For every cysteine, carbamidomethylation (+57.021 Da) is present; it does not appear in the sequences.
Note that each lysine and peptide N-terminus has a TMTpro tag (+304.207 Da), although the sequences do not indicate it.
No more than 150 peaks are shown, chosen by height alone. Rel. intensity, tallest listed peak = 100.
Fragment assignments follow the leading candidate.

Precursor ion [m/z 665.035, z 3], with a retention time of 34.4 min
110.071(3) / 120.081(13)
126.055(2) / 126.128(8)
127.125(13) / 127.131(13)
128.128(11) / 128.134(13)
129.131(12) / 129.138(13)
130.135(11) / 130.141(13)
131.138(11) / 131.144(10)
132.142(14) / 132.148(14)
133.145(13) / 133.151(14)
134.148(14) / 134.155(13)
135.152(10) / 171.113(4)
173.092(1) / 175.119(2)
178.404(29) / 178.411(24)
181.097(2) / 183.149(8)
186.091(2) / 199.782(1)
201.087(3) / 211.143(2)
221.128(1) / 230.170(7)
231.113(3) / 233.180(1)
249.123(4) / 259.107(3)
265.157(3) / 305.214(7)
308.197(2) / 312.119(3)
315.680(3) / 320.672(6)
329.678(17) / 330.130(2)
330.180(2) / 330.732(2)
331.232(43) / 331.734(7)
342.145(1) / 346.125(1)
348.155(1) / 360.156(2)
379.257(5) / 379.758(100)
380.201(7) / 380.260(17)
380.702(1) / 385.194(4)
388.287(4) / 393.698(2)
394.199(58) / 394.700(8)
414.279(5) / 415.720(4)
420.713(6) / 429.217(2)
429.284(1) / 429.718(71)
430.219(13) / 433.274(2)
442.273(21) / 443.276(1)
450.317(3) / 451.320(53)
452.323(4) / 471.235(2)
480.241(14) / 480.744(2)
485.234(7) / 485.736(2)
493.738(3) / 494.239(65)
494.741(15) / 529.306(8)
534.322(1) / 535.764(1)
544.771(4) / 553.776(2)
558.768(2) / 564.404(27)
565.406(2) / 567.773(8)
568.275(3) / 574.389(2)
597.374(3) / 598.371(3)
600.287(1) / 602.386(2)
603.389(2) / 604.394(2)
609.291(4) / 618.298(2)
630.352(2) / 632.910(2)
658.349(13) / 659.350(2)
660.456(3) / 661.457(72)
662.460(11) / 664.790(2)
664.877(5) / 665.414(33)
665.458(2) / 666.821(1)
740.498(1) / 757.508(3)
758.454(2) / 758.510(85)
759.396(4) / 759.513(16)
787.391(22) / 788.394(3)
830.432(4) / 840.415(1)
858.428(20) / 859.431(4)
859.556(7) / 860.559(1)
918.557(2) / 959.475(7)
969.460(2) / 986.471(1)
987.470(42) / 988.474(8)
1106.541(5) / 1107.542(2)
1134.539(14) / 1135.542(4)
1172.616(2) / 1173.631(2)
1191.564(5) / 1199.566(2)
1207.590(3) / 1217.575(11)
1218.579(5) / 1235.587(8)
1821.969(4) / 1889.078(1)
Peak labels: 451.320 (y(1) +K), 564.404 (y(2) +L), 661.457 (y(3) +P), 331.232 (y(3)^2), 758.510 (y(4) +P), 379.758 (y(4)^2), 859.556 (y(5) +T), 442.273 (b(1) +H), 529.306 (b(2) +S), 265.157 (b(2)^2), 658.349 (b(3) +E), 329.678 (b(3)^2), 787.391 (b(4) +E), 394.199 (b(4)^2), 858.428 (b(5) +A), 429.718 (b(5)^2), 987.470 (b(6) +E), 494.239 (b(6)^2), 1134.539 (b(7) +F), 567.773 (b(7)^2), 1235.587 (b(8) +T), 618.298 (b(8)^2), 666.821 (b(9)^2 +P), 740.498 (y(4)-18), 320.672 (b(3)-18^2), 385.194 (b(4)-18^2), 840.415 (b(5)-18), 420.713 (b(5)-18^2), 969.460 (b(6)-18), 485.234 (b(6)-18^2), 558.768 (b(7)-18^2), 1217.575 (b(8)-18), 609.291 (b(8)-18^2), 414.279 (a(1)), 630.352 (a(3)), 759.396 (a(4)), 830.432 (a(5)), 959.475 (a(6)), 1106.541 (a(7)), 1207.590 (a(8)), 173.092 (EA-28 internal), 183.149 (PL-28 internal), 201.087 (EA internal), 211.143 (PL internal), 221.128 (FT-28 internal), 231.113 (FT-18 internal), 249.123 (FT internal), 308.197 (PPL internal), 312.119 (EEA-18 internal), 330.130 (EEA internal), 346.125 (SEE internal), 348.155 (AEF internal), 110.071 (imm(H)), 120.081 (imm(F)), 305.214 (whole tag), 126.128 (reporter), 127.125 (reporter), 127.131 (reporter), 128.128 (reporter), 128.134 (reporter), 129.131 (reporter), 129.138 (reporter), 130.135 (reporter), 130.141 (reporter), 131.138 (reporter), 131.144 (reporter), 132.142 (reporter), 132.148 (reporter), 133.145 (reporter), 133.151 (reporter), 134.148 (reporter), 134.155 (reporter), 135.152 (reporter), 330.180 (b(3)^2+i), 331.734 (y(3)^2+i), 380.260 (y(4)^2+i), 394.700 (b(4)^2+i), 430.219 (b(5)^2+i), 443.276 (b(1)+i), 452.323 (y(1)+i), 485.736 (b(6)-18^2+i), 494.741 (b(6)^2+i), 565.406 (y(2)+i), 568.275 (b(7)^2+i), 659.350 (b(3)+i), 662.460 (y(3)+i), 759.513 (y(4)+i), 788.394 (b(4)+i), 859.431 (b(5)+i), 860.559 (y(5)+i), 988.474 (b(6)+i), 1107.542 (a(7)+i), 1135.542 (b(7)+i), 1218.579 (b(8)-18+i)
Top hit: HSEEAEFTPPLK
Chance of being right: 99%
PTMs: only the fixed ones
Calculated monoisotopic mass: 1992.0813 Da
Explained intensity: 84%
Bonds covered: 11 of 11
From protein: DNA-directed RNA polymerase I subunit RPA43 (POLR1F, Q3B726)
Location: 315-326
Taxon: Homo sapiens
Residues whose order the peaks leave open: none

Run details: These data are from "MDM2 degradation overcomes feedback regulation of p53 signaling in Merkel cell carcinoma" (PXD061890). Derived from Homo sapiens. Cells lysed in 8 M urea/EPPS, reduced (TCEP), alkylated (iodoacetamide), methanol-chloroform precipitated, trypsin digested, TMT labelled and fractionated; analysed on Orbitrap Fusion Lumos. Digestion was done with trypsin. Fragmentation: HCD; instrument: Orbitrap Fusion Lumos.